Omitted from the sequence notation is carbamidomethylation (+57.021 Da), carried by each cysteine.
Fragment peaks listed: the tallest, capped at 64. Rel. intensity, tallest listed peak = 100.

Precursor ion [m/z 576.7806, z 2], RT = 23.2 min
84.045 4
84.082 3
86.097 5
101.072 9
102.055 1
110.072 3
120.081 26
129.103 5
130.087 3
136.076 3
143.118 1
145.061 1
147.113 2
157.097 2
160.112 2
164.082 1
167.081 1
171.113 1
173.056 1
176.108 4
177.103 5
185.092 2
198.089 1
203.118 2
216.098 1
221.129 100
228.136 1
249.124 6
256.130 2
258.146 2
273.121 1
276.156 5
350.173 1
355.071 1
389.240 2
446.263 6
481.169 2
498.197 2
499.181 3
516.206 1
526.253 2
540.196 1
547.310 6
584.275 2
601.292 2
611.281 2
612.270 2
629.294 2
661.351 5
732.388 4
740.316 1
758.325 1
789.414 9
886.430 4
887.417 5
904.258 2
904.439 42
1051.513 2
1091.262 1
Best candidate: TFDGANTGIEK - near certain, 99%
Modified residues: none | Share of listed intensity explained: 80% | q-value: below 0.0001 | Order not fixed by the main ion series: none
Annotated peaks: 147.113 is y1, 276.156 is y2, 389.240 is y3, 446.263 is y4, 547.310 is y5, 661.351 is y6, 732.388 is y7, 789.414 is y8, 904.439 is y9, 1051.513 is y10, 526.253 is y10++, 249.124 is b2, 129.103 is y1-H2O, 130.087 is y1-NH3, 258.146 is y2-H2O, 886.430 is y9-H2O, 887.417 is y9-NH3, 221.129 is a2, 143.118 is int GI-CO, 145.061 is int DG-CO, 171.113 is int GI, 173.056 is int DG, 198.089 is int NT-H2O, 216.098 is int NT, 273.121 is int NTG, 84.045 is immonium E-H2O, 84.082 is immonium K-NH3, 86.097 is immonium L/I, 102.055 is immonium E, 120.081 is immonium F

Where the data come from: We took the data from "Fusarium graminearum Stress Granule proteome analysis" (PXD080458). The sample originates from Fusarium graminearum. The sample: extract: stress granule-enriched fraction. Protease for the digest: trypsin. Spectrometer: Q Exactive.